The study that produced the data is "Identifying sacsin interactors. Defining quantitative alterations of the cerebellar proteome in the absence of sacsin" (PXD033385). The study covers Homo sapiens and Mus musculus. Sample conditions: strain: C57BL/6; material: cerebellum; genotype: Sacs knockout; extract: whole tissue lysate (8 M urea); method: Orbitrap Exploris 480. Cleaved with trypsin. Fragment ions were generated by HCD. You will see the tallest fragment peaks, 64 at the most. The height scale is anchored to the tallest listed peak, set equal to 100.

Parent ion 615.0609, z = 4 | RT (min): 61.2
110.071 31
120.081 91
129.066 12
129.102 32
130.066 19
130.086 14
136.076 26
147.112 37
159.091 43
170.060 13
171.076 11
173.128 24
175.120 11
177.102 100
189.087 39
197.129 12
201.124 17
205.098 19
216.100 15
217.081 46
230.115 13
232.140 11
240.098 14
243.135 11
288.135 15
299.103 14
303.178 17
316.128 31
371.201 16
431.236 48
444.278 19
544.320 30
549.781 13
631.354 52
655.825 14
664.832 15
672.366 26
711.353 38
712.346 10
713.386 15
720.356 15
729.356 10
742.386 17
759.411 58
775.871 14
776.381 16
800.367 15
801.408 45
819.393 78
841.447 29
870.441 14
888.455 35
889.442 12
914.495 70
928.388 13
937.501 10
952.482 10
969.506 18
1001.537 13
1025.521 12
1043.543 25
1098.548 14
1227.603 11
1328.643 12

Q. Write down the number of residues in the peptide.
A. Number of residues: 21.

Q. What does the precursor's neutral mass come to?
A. Subtract 1.00728 from the m/z and multiply the result by 4: 2456.214 Da.

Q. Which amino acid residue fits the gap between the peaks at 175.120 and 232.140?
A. The match is glycine (G): gap 57.020, residue mass 57.021.

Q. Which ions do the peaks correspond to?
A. [(175.120, "y1"), (232.140, "y2"), (303.178, "y3"), (431.236, "y4"), (544.320, "y5"), (631.354, "y6"), (759.411, "y7"), (888.455, "y8"), (1001.537, "y9"), (217.081, "b2"), (713.386, "b6"), (841.447, "b7"), (969.506, "b8"), (1098.548, "b9"), (549.781, "b9^2"), (1227.603, "b10"), (1328.643, "b11"), (664.832, "b11^2"), (742.386, "y7-17"), (371.201, "y7-18^2"), (870.441, "y8-18"), (952.482, "b8-17"), (655.825, "b11-18^2"), (776.381, "b13-18^2"), (189.087, "a2")]

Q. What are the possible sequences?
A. SELNRLQQEETQLEQSIQAGR
Certainty: very high, 99%

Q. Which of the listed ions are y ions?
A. y1, y2, y3, y4, y5, y6, y7, y8 and y9.

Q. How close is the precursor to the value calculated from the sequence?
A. Error in ppm: -4.5 (calculated m/z 615.0637).